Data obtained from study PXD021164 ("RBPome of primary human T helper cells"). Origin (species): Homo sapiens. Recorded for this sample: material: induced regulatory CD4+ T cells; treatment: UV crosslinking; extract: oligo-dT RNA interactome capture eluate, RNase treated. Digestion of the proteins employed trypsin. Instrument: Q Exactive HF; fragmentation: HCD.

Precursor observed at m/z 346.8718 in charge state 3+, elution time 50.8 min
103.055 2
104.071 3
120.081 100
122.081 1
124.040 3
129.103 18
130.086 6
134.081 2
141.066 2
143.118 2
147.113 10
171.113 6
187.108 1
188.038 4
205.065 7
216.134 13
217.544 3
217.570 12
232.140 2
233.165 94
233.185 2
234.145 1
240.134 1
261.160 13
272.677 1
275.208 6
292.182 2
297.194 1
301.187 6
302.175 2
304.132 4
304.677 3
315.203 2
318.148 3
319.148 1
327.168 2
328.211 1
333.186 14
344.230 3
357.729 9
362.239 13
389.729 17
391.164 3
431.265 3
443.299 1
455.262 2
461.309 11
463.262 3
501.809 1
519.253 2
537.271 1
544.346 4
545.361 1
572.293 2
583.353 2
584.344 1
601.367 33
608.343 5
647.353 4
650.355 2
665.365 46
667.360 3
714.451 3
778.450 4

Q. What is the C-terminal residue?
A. The residue is lysine (K).

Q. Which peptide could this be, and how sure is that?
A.
1) LFIGM(ox)VSKK: 99%

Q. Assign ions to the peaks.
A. imm. F = 120.081, y_1-H2O = 129.103, y_1-NH3 = 130.086, internal IG-CO = 143.118, y_1 = 147.113, internal IG = 171.113, internal VS = 187.108, internal GM(ox) = 205.065, internal SK = 216.134, a_2 = 233.165, b_2 = 261.160, y_5-CH4SO++ = 272.677, y_2 = 275.208, internal VSK-H2O = 297.194, y_6-CH4SO++ = 301.187, internal GM(ox)V = 304.132, y_5++ = 304.677, internal VSK = 315.203, internal IGM(ox) = 318.148, y_6++ = 333.186, y_3-H2O = 344.230, y_7-CH4SO++ = 357.729, y_3 = 362.239, y_7++ = 389.729, internal GM(ox)VS = 391.164, b_4 = 431.265, y_4-H2O = 443.299, y_4 = 461.309, y_8++ = 463.262, y_5-CH4SO = 544.346, y_6-CH4SO = 601.367, y_5 = 608.343, y_6-H2O = 647.353, y_6 = 665.365, y_7-CH4SO = 714.451, y_7 = 778.450

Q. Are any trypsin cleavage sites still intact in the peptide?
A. 1 in total, after K8.

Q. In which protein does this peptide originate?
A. CUGBP Elav-like family member 2 (CELF2, O95319), residues 134 to 142.

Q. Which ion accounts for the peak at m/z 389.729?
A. It is y_7++ at m/z 389.729: the last 7 residues (IGMVSKK), charge 2+.

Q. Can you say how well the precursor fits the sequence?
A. The computed m/z is 346.8721; the error is therefore -0.7 ppm.